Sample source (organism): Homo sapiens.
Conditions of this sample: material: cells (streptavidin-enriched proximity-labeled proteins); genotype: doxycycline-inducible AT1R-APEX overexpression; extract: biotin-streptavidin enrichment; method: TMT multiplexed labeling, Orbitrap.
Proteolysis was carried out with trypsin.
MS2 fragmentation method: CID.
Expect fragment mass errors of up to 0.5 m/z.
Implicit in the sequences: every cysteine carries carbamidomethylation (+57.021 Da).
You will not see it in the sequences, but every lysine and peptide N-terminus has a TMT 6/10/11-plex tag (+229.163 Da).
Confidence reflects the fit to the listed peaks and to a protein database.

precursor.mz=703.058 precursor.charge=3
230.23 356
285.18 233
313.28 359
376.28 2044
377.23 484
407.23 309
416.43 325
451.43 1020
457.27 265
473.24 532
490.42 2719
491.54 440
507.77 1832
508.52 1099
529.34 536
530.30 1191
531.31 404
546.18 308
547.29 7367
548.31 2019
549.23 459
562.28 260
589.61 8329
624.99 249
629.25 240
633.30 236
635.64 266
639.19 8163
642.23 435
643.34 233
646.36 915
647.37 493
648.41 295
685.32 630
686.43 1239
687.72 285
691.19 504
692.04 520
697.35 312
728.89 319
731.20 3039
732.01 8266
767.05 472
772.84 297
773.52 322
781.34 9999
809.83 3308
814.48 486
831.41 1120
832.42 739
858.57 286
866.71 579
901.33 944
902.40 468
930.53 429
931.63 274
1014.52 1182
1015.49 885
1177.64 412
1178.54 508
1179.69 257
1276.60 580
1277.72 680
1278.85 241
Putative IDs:
  SDPICVLYVQGVGNK (0.99)
Theoretical neutral mass: 2106.1549 Da
Intensity explained: 76%
Source protein: Copine-8 (CPNE8, Q86YQ8)
Precursor neutral mass: 2106.152 Da
Peak labels: y_1+ 376.28, y_2+ 490.42, y_3+ 547.29, y_4+ 646.36, y_6+ 831.41, y_7+ 930.53, b_4+ 642.23, b_6+ 901.33, b_6++ 451.43, b_7+ 1014.52, b_7++ 507.77, b_8+ 1177.64, b_8++ 589.61, b_9+ 1276.60, b_9++ 639.19, b_11++ 731.20, b_12++ 781.34, b_13++ 809.83, y_2-NH3+ 473.24, y_3-NH3+ 530.30, y_5-NH3+ 686.43, y_6-NH3+ 814.48, y_1+ isotope 377.23, y_2+ isotope 491.54, y_3-NH3+ isotope 531.31, y_3+ isotope 548.31, b_4+ isotope 643.34, y_4+ isotope 647.37, y_6+ isotope 832.42, b_6+ isotope 902.40, y_7+ isotope 931.63, b_7+ isotope 1015.49